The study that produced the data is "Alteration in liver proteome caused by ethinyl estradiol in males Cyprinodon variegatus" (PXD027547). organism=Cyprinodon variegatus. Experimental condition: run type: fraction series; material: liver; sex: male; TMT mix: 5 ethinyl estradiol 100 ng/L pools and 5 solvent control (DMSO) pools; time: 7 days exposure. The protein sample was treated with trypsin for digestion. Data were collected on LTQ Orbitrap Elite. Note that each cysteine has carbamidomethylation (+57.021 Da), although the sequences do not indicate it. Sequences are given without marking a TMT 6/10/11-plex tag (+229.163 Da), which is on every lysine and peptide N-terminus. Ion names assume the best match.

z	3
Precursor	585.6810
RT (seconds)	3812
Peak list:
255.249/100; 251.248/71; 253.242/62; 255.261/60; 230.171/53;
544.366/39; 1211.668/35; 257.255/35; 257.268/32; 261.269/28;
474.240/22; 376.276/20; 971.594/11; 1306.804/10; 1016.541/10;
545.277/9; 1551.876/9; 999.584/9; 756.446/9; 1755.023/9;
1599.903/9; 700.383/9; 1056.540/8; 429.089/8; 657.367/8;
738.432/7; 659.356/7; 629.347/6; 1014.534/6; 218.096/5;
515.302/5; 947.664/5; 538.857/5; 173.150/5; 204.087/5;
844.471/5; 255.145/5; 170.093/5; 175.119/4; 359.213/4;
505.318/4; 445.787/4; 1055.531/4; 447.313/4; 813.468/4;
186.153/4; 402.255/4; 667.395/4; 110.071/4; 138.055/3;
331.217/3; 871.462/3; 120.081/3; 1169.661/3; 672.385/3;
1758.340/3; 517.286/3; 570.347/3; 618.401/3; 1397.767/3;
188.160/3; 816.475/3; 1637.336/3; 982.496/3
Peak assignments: 376.276 [y1 +K] | 447.313 [y2 +A] | 544.366 [y3 +P] | 756.446 [y5 +PD] | 359.213 [b1 +E] | 474.240 [b2 +D] | 545.277 [b3 +A] | 999.584 [b5 +PK] | 1211.668 [b7 +PD] | 738.432 [y5-H2O] | 331.217 [a1] | 517.286 [a3] | 971.594 [a5] | 1755.023 [prec] | 230.171 [cleaved tag]
Proposed peptides:
1. EDAPKPDPAK (99%)
PTMs: only the fixed ones; Formula: C70[13C]12H134N15[15N]3O23; Monoisotopic mass: 1754.0183 Da; Mass error: +1.6 ppm; Explained intensity: 29%; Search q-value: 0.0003; From protein: THUMP domain-containing protein 1 (A0A3Q2FX55)